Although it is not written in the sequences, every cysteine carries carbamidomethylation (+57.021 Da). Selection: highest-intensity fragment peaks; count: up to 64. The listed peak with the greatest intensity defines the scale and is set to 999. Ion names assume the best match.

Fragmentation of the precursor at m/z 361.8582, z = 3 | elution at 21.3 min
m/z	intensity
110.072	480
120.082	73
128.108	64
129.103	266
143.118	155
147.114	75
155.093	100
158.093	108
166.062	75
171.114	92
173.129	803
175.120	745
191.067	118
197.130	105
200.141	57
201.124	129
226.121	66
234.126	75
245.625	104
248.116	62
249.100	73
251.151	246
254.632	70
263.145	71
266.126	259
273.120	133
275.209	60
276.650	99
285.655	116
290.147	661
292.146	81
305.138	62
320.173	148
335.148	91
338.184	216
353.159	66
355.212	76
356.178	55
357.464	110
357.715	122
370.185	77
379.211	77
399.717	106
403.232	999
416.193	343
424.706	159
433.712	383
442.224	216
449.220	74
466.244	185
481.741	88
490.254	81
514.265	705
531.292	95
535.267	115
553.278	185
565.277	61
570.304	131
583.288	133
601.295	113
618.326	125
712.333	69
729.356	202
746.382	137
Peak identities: [(110.072, "imm. H"), (158.093, "y1-NH3"), (173.129, "a2"), (175.120, "y1"), (201.124, "b2"), (251.151, "internal-IH"), (266.126, "internal-HQ"), (273.120, "y2-NH3"), (290.147, "y2"), (320.173, "b3-H2O"), (335.148, "internal-HQS-H2O"), (338.184, "b3"), (353.159, "internal-HQS"), (356.178, "prec-NH3+++"), (379.211, "internal-IHQ"), (403.232, "y3"), (433.712, "y7-NH3++"), (442.224, "y7++"), (449.220, "b4-NH3"), (466.244, "b4"), (490.254, "y8-NH3++"), (514.265, "y4-NH3"), (531.292, "y4"), (535.267, "b5-H2O"), (553.278, "b5"), (601.295, "y5-NH3"), (618.326, "y5"), (729.356, "y6-NH3"), (746.382, "y6")]
Leading candidate: SIHQSQLDR
Reliability: 99%
Lower-ranked matches: none
Mods: none
Chemical formula: C44H74N16O16
Mass error: +5.4 ppm
Explained intensity: 69%
Bond coverage: 7 of 8
Organism: Homo sapiens

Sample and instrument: Sample species: Homo sapiens. MS/MS fragmentation: HCD.